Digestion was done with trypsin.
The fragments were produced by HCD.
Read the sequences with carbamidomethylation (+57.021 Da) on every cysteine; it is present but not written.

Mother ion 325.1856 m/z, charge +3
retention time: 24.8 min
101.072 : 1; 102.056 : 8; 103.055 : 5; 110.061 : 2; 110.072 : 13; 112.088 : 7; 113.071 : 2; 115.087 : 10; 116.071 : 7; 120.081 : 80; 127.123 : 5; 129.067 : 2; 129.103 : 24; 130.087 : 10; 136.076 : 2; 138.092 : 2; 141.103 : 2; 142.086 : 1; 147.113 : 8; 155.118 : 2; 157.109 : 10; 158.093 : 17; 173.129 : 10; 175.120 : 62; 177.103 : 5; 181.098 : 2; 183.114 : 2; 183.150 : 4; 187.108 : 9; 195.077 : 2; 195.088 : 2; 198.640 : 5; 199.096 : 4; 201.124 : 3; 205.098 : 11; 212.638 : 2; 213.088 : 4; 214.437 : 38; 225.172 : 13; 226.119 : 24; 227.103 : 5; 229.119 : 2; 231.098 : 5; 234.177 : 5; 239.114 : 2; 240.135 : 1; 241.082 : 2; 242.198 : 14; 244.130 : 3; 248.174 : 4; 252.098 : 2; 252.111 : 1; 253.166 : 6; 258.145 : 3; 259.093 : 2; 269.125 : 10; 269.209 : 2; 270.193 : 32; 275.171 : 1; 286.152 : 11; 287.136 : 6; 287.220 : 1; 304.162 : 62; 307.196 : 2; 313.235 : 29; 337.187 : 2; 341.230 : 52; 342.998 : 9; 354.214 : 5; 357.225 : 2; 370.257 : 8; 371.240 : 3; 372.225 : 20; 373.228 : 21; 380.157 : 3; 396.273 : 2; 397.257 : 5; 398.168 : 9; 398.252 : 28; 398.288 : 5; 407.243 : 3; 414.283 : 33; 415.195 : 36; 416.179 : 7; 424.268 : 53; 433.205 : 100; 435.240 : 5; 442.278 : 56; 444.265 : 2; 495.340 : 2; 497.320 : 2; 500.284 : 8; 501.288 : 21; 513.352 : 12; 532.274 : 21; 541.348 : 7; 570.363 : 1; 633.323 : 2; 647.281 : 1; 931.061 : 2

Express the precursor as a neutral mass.
Mass (neutral) 972.535 Da, computed as (m/z − 1.00728) × 3.

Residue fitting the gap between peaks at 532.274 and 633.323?
With a residue mass of 101.048, threonine (T) matches the gap of 101.049.

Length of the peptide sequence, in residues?
Peptide length = 8 residues.

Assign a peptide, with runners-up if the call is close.
1. RLATVEER	99%

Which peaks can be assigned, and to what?
y1+	175.120
y2+	304.162
y3+	433.205
y4+	532.274
y5+	633.323
b2+	270.193
b3+	341.230
b4+	442.278
b5+	541.348
y1-H2O+	157.109
y1-NH3+	158.093
y2-H2O+	286.152
y2-NH3+	287.136
y3-H2O+	415.195
y3-NH3+	416.179
b2-NH3+	253.166
b4-H2O+	424.268
b4-H2O++	212.638
a2+	242.198
a3+	313.235
a4+	414.283
a5+	513.352
int TV-CO	173.129
int TV-H2O	183.114
int TV	201.124
int VE	229.119
int EE-CO	231.098
int EE-H2O	241.082
int EE	259.093
immonium E	102.056
immonium R-NH3	112.088

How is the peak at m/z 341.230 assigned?
That peak, m/z 341.230, is b3+: the first 3 residues (RLA), charge 1+.

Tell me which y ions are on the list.
y1, y2, y3, y4 and y5.

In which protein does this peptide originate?
SWI/SNF-related matrix-associated actin-dependent regulator of chromatin subfamily B member 1-A (smarcb1a, Q5U379, Danio rerio), residues 50 to 57; it is shared, with other genes numbering 1.